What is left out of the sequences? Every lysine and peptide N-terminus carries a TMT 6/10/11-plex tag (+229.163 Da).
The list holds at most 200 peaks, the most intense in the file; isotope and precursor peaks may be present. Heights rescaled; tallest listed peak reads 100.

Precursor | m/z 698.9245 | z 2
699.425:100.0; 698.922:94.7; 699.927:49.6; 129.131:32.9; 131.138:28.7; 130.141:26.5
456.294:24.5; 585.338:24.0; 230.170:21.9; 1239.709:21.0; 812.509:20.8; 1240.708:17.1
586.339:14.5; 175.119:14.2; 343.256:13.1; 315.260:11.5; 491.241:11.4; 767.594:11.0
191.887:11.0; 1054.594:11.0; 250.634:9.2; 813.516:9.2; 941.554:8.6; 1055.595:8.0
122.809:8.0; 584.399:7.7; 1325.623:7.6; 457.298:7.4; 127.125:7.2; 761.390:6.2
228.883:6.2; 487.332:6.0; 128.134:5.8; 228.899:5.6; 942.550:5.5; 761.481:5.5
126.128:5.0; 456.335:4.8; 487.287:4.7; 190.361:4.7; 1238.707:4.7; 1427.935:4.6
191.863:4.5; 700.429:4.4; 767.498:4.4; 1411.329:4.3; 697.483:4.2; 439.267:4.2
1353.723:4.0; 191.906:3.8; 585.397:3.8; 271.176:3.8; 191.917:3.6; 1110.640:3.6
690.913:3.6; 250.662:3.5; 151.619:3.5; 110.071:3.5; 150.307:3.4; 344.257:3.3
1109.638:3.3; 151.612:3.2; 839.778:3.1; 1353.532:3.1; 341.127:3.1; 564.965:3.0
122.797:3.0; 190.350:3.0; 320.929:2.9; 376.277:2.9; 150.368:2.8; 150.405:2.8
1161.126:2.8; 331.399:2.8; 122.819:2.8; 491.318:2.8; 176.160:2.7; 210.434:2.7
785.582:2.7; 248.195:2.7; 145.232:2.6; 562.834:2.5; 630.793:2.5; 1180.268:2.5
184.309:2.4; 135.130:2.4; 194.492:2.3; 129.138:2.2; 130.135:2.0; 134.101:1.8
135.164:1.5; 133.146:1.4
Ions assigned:
126.13	tag reporter
127.13	tag reporter
128.13	tag reporter
129.13	tag reporter
129.14	tag reporter
130.14	tag reporter
130.14	tag reporter
131.14	tag reporter
175.12	y1
230.17	whole tag
271.18	y2-17
315.26	a1
343.26	b1
344.26	b1+i
439.27	y4-17
456.29	y4
456.34	b2
457.30	y4+i
584.40	b3
585.34	y5
585.40	b3+i
586.34	y5+i
698.92	precursor(2+)
699.43	precursor(2+)+i
699.93	precursor(2+)+2i
700.43	precursor(2+)+3i
812.51	b5
813.52	b5+i
941.55	b6
942.55	b6+i
1054.59	y9
1055.60	y9+i
1109.64	b8
1110.64	b8+i
Possible sequences:
#1 IIQIDEPALR | near certain
PTMs: only the fixed ones
Monoisotopic mass: 1395.8289 Da
Bond coverage: 7 of 9
Protein's organism: Lacticaseibacillus rhamnosus
Observed mass: 1395.834 Da
Stretches of unproven order: I4-D5, P7-A8

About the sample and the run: Sample source (organism): Lacticaseibacillus rhamnosus. Sample details: strain: BS-Pro-8 (KCTC 15876BP); material: bacterial vesicles (extracellular vesicles and cell-derived vesicles, pooled); method: TMT 6-plex, nano-LC C18, Orbitrap Exploris 480; tmt channels: extracellular vesicles and cell-derived vesicles. The peptides result from digestion with trypsin. The spectra were recorded with HCD fragmentation.